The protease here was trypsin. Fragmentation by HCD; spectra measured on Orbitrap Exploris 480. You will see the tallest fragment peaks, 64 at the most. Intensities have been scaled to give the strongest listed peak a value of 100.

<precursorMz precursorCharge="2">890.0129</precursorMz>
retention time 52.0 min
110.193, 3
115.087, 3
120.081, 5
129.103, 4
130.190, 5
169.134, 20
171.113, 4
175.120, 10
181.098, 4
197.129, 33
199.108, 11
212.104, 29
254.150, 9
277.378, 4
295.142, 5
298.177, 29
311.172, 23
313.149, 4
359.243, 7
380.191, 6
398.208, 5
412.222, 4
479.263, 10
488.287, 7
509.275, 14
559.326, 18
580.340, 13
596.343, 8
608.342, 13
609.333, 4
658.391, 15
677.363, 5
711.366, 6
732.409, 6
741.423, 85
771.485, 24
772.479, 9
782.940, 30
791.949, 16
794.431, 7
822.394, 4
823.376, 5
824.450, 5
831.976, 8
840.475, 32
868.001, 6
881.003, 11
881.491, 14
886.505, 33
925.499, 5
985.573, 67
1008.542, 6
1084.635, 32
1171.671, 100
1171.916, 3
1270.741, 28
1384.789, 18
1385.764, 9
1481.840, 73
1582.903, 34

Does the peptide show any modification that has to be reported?
No, nothing to report.

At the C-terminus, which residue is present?
Arginine [R].

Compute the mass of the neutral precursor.
The expression (m/z − 1.00728) × 2 evaluates to 1778.011 Da.

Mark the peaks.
{"175.120": "y1", "359.243": "y3", "488.287": "y4", "559.326": "y5", "658.391": "y6", "771.485": "y7", "886.505": "y8", "985.573": "y9", "1084.635": "y10", "1171.671": "y11", "1270.741": "y12", "1384.789": "y13", "1481.840": "y14", "741.423": "y14²⁺", "1582.903": "y15", "791.949": "y15²⁺", "840.475": "y16²⁺", "197.129": "b2", "298.177": "b3", "509.275": "b5", "608.342": "b6", "1008.542": "b10", "732.409": "y14-H2O²⁺", "782.940": "y15-H2O²⁺", "677.363": "b7-H2O", "169.134": "a2", "881.003": "prec-H2O²⁺", "881.491": "prec-NH3²⁺", "171.113": "internal VA", "181.098": "internal PT-H2O", "199.108": "internal PT", "212.104": "internal PN", "311.172": "internal PNV", "398.208": "internal PNVS", "412.222": "internal TPNV", "596.343": "internal PNVSVV"}

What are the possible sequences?
VPTPNVSVVDLVAELAR
Estimated confidence: 99%
Close rivals: none

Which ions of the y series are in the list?
y1, y3, y4, y5, y6, y7, y8, y9, y10, y11, y12, y13, y14, y15 and y16.

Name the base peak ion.
That peak, m/z 1171.671, is y11: the last 11 residues (SVVDLVAELAR), charge 1+.

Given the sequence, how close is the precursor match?
That is an error of +9.8 ppm, since the calculated m/z is 890.0042.

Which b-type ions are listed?
b2, b3, b5, b6 and b10.